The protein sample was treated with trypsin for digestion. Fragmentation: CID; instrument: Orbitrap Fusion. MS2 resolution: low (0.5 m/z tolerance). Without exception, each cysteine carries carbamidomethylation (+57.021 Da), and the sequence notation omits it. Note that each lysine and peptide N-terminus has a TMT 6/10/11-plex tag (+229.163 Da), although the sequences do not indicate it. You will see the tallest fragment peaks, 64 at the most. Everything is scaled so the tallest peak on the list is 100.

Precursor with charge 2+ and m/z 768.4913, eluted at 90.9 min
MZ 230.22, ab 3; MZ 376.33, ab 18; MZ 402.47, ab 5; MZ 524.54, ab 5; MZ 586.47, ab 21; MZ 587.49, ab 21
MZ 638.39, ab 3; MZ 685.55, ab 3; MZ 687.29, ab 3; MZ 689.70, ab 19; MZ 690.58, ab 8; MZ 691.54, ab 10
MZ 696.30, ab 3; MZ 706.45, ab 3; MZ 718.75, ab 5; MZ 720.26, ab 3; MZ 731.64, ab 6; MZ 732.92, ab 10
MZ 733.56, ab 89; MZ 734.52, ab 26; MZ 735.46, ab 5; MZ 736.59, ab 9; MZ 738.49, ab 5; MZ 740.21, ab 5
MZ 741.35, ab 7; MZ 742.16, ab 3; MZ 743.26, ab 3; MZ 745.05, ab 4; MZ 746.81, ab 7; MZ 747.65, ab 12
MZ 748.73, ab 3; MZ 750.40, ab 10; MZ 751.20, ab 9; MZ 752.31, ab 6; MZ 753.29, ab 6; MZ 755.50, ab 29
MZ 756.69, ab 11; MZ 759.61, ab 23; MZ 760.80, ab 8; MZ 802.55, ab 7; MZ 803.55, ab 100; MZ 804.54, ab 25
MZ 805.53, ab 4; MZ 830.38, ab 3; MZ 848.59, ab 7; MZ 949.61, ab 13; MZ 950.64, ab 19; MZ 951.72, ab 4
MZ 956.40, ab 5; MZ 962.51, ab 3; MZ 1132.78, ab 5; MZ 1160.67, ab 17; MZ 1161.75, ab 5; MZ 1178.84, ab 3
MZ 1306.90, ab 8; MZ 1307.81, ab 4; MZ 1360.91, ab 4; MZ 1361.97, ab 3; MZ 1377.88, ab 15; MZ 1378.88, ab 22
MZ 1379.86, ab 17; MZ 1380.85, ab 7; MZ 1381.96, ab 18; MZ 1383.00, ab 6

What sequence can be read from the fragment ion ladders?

The precursor has m/z 768.4913 and charge 2+, which gives a neutral mass of 1534.968 Da.

The y ions, taken from the C-terminus, build up from water plus a proton (19.018):
y1 376.33: +357.31 = K(+229.16)
y3 586.47: +210.14 = a gap that could be L/I + P
y4 733.56: +147.09 = F
y5 848.59: +115.03 = D
y6 949.61: +101.02 = T
From the last y ion to the whole peptide (MH+): 586.37 = K(+229.16) with the terminal +229.16

From a start of one proton (1.007), the b ions read from the N-terminal end:
b1 587.49: +586.48 = K(+229.16) with the terminal +229.16
b3 803.55: +216.06 = a gap that could be D + T, or E + S
b4 950.64: +147.09 = F
b6 1160.67: +210.03 = a gap that could be L/I + P
Last b -> MH+ - H2O (whole peptide): 357.29 = K(+229.16)

These steps get as far as KTDF(210.03 Da)K, leaving the gaps open.

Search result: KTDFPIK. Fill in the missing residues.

210.03 = PI (calculated 210.137)
Peptide mass: 1534.969 Da (calculated).

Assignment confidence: firm, 99%
What each peak is: y1 376.33, y3 586.47, b1 587.49, y4 733.56, y4 iso1 734.52, precursor-H2O²⁺ 759.61, b3 803.55, b3 iso1 804.54, y5 848.59, y6 949.61, b4 950.64, b4 iso1 951.72, a6 1132.78, b6 1160.67, b6 iso1 1161.75